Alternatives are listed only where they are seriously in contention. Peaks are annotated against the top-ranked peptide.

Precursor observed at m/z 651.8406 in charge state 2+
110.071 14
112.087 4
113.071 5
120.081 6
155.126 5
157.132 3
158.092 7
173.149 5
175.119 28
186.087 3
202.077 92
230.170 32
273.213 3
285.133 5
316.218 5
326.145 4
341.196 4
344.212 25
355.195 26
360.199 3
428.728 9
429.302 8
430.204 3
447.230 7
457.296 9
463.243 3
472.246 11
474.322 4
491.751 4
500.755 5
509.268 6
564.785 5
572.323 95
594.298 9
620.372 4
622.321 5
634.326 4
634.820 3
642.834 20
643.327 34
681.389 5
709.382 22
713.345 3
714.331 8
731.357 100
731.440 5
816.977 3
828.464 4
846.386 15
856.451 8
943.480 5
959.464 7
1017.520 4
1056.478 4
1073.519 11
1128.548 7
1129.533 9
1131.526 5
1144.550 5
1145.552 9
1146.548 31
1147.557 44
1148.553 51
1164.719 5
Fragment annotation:
| m/z | ion |
|---|---|
| 175.12 | y1+ |
| 360.20 | y3+ |
| 447.23 | y4+ |
| 594.30 | y5+ |
| 731.36 | y6+ |
| 846.39 | y7+ |
| 959.46 | y8+ |
| 344.21 | b1+ |
| 457.30 | b2+ |
| 572.32 | b3+ |
| 709.38 | b4+ |
| 355.20 | b4++ |
| 856.45 | b5+ |
| 428.73 | b5++ |
| 943.48 | b6+ |
| 472.25 | b6++ |
| 500.76 | b7++ |
| 564.79 | b8++ |
| 158.09 | y1-NH3+ |
| 430.20 | y4-NH3+ |
| 713.35 | y6-H2O+ |
| 714.33 | y6-NH3+ |
| 463.24 | b6-H2O++ |
| 491.75 | b7-H2O++ |
| 316.22 | a1+ |
| 429.30 | a2+ |
| 681.39 | a4+ |
| 642.83 | precursor-H2O++ |
| 643.33 | precursor-NH3++ |
| 186.09 | GQ internal |
| 285.13 | HF internal |
| 110.07 | Imm-H |
| 112.09 | Imm-R-NH3 |
| 120.08 | Imm-F |
| 230.17 | whole tag |
Putative peptide: [+229.1629]-NLDHFSGQR (secure, 99%)
Modified residues: a TMT 6/10/11-plex tag on the N-terminus
Molecular formula: C53[13C]4H88N17[15N]O17
Monoisotopic mass: 1301.6679 Da
Precursor error: -1.0 ppm
Matched intensity: 62%
Bonds covered: 8 of 8
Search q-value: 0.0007
Observed mass: 1301.667 Da
Residues whose order the peaks leave open: none

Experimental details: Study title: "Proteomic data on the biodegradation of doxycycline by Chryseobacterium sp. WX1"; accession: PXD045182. The sample was sourced from Chryseobacterium sp. P567. Sample details: strain: WX1; material: cells; time: 24 h; medium: doxycycline degradation medium. Protease: trypsin. The instrument in this experiment was Orbitrap Exploris 480; ions were fragmented by HCD.